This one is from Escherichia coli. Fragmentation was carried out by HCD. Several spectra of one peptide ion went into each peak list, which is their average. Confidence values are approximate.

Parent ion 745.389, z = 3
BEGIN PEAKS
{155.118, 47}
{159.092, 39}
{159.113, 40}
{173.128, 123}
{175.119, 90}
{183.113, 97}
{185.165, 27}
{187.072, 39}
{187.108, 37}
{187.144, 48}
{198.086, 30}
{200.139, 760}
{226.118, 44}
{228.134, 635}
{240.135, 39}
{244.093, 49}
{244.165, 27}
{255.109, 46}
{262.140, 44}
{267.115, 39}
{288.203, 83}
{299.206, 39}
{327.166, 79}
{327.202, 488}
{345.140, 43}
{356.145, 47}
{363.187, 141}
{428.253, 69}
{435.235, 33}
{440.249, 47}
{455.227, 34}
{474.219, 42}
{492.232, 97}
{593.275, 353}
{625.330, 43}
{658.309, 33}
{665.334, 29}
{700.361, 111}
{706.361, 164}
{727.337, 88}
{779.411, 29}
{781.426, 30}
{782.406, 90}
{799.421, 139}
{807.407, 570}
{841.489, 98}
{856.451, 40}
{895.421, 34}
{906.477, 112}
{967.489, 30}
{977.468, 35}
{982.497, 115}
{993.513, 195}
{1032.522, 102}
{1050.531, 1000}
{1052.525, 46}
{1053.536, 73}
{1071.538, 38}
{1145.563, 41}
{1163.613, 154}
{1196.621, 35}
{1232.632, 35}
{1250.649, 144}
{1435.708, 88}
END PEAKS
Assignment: NLVTSQGVGQSIGSVTITETDK - 0.99
Elemental formula: C93H160N26O37; Species: Escherichia coli; Stretches of unproven order: N1-L2, S5-G7, V8-G9, D21-K22
What each peak is:
mz,ion
159.113,int. SV-CO
187.108,int. SV
200.139,a_2
228.134,b_2
262.140,y_2
299.206,a_3
327.202,b_3
363.187,y_3
428.253,b_4
474.219,y_4-H2O
492.232,y_4
593.275,y_5
625.330,b_6-H2O
700.361,b_7
706.361,y_6
781.426,b_8-H2O
782.406,b_8-NH3
807.407,y_7
856.451,b_9
906.477,y_8
967.489,b_10-NH3
993.513,y_9
1032.522,y_10-H2O
1050.531,y_10
1053.536,b_11-H2O
1071.538,b_11
1163.613,y_11
1232.632,y_12-H2O
1250.649,y_12